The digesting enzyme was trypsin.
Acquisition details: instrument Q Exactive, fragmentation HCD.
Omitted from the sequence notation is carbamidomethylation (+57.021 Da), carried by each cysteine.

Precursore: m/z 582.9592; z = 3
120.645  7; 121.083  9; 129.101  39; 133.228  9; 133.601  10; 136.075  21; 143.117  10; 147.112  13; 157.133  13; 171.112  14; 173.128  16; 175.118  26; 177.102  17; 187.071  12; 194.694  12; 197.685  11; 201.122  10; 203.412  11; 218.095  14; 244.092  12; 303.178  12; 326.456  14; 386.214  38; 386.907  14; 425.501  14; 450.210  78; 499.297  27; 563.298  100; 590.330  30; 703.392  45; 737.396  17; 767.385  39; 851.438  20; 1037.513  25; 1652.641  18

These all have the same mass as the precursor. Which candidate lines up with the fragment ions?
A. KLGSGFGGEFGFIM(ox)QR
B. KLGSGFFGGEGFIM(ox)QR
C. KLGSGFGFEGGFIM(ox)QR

B, sequence KLGSGFFGGEGFIM(ox)QR. b and y ion matches: 7 for A, 9 for B and 7 for C.

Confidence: very strong
Ions assigned: 175.118 is y1+ | 303.178 is y2+ | 450.210 is y3+ | 563.298 is y4+ | 767.385 is y6+ | 590.330 is b6+ | 737.396 is b7+ | 851.438 is b9+ | 1037.513 is b11+ | 386.214 is y3-CH4SO+ | 499.297 is y4-CH4SO+ | 703.392 is y6-CH4SO+ | 143.117 is internal-LG-CO | 171.112 is internal-LG | 187.071 is internal-GE | 244.092 is internal-GGE